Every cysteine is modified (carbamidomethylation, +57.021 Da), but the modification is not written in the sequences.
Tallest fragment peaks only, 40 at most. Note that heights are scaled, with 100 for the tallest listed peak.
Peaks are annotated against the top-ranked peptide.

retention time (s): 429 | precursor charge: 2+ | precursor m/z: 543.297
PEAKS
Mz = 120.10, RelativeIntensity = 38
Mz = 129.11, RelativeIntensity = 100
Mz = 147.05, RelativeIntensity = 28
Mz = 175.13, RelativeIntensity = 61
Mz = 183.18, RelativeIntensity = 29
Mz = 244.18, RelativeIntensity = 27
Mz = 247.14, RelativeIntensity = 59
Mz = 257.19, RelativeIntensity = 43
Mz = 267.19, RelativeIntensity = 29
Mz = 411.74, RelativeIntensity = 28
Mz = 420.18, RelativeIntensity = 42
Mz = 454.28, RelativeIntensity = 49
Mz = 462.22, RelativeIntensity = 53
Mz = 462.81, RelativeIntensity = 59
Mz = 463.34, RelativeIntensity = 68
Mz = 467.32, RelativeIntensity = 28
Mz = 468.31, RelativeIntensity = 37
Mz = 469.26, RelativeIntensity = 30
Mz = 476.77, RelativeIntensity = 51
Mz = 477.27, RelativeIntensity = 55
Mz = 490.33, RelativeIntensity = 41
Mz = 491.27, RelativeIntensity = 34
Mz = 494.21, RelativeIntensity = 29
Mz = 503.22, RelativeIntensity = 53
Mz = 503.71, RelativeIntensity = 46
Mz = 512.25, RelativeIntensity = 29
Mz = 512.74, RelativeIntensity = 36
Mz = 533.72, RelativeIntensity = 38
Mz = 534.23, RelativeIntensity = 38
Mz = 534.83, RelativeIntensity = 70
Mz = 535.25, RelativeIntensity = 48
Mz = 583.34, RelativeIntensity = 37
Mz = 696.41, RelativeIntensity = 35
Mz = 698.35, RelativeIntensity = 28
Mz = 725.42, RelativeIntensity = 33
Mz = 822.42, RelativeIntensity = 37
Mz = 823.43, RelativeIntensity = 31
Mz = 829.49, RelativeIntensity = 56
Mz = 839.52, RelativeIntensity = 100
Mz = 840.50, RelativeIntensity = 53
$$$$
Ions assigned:
ion	m/z
y2 +LD	247.14
y4 +EN	490.33
y7 +PLE	829.49
b2 +KK	257.19
b4 +PL	467.32
b6 +EE	725.42
b7 +N	839.52
parent-18(2+)	534.23
b7 iso1	840.50
Candidates:
#1 KKPLEENLD 0.99
Modified residues: none | Monoisotopic mass: 1084.5764 Da | Intensity explained: 25% | Bonds covered: 5 of 8 | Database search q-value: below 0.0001 | Protein's organism: Nitrosopumilus maritimus | Measured neutral mass: 1084.579 Da | Order not shown by the fragments: P3-L4, L8-D9

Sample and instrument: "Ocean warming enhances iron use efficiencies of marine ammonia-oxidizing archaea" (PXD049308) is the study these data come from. Taxon: Nitrosopumilus maritimus SCM1. The sample: strain: SCM1; material: whole cells; medium: trace metal clean medium with 1 mM ammonia. The peptides result from digestion with trypsin. MS/MS acquired on Orbitrap Fusion. Fragments were measured at unit resolution, so match them within 0.5 m/z.